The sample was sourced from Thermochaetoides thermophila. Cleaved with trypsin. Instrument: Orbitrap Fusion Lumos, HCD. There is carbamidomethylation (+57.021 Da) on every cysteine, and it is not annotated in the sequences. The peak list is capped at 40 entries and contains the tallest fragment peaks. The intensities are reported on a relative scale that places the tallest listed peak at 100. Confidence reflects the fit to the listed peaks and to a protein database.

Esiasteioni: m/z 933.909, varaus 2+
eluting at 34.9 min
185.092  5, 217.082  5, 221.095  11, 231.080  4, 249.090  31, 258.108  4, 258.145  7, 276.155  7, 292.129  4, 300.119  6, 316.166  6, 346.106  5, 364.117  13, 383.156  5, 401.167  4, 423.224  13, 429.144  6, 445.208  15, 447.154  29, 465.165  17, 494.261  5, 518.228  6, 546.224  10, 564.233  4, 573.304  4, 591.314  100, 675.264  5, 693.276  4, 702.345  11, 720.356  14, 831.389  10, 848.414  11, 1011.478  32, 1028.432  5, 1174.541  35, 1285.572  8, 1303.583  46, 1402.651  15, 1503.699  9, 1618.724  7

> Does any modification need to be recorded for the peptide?
Yes, the following: oxidation on M1.

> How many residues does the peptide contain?
It has 15 residues.

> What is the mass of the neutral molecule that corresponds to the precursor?
Multiplying (m/z − 1.00728) by 2 gives a neutral mass of 1865.803 Da.

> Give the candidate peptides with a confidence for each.
#1 M(ox)TDTVEYYQEPAFEK - 0.99

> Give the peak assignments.
276.155 [y2]; 423.224 [y3]; 494.261 [y4]; 591.314 [y5]; 720.356 [y6]; 848.414 [y7]; 1011.478 [y8]; 1174.541 [y9]; 1303.583 [y10]; 1402.651 [y11]; 1503.699 [y12]; 1618.724 [y13]; 249.090 [b2]; 364.117 [b3]; 465.165 [b4]; 564.233 [b5]; 693.276 [b6]; 258.145 [y2-H2O]; 573.304 [y5-H2O]; 702.345 [y6-H2O]; 831.389 [y7-NH3]; 1285.572 [y10-H2O]; 185.092 [b2-CH4SO]; 231.080 [b2-H2O]; 300.119 [b3-CH4SO]; 346.106 [b3-H2O]; 401.167 [b4-CH4SO]; 447.154 [b4-H2O]; 546.224 [b5-H2O]; 675.264 [b6-H2O]; 221.095 [a2]; 217.082 [int(TD)]; 258.108 [int(QE)]; 292.129 [int(YQ)]; 316.166 [int(PAF)]; 445.208 [int(EPAF)]; 518.228 [int(YQEP)]

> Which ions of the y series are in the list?
y2, y3, y4, y5, y6, y7, y8, y9, y10, y11, y12 and y13.

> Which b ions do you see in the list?
b2, b3, b4, b5 and b6.